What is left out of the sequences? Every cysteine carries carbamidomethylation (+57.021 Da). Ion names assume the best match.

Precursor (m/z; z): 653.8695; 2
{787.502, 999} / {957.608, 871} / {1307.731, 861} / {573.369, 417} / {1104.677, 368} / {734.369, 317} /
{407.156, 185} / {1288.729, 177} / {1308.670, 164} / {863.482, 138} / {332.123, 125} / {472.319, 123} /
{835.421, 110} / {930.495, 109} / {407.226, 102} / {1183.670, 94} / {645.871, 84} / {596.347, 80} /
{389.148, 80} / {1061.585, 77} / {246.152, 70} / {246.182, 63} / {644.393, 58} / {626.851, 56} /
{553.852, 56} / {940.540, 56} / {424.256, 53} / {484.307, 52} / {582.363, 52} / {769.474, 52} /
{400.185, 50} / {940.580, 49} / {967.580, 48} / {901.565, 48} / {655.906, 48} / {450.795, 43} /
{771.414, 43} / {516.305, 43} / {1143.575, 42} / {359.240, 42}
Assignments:
246.152 → y2+ +AR
359.240 → y3+ +L
472.319 → y4+ +L
573.369 → y5+ +T
787.502 → y6+ +K[hydroxyisobutyryl]
450.795 → y7++ +L
957.608 → y8+ +G
1104.677 → y9+ +F
596.347 → y10++ +S
407.156 → b4+
734.369 → b6+ +LK[hydroxyisobutyryl]
835.421 → b7+ +T
1061.585 → b9+ +LL
940.580 → y8-NH3+
332.123 → b3-H2O+
389.148 → b4-H2O+
930.495 → b8-H2O+
Top hit: DSFGLK[hydroxyisobutyryl]TLLAR - good, 90%
Molecular formula: C59H99N15O18 | Precursor error: -3.7 ppm | Matched intensity: 62% | Bond coverage: 9 of 10 | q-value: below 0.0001 | Stretches of unproven order: A10-R11

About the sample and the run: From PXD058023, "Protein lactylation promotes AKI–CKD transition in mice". Sample from Mus musculus. Sample conditions: material: kidney. Digested with trypsin. Instrument: timsTOF Pro. The software merged each recognised isotope cluster into one peak at charge 1.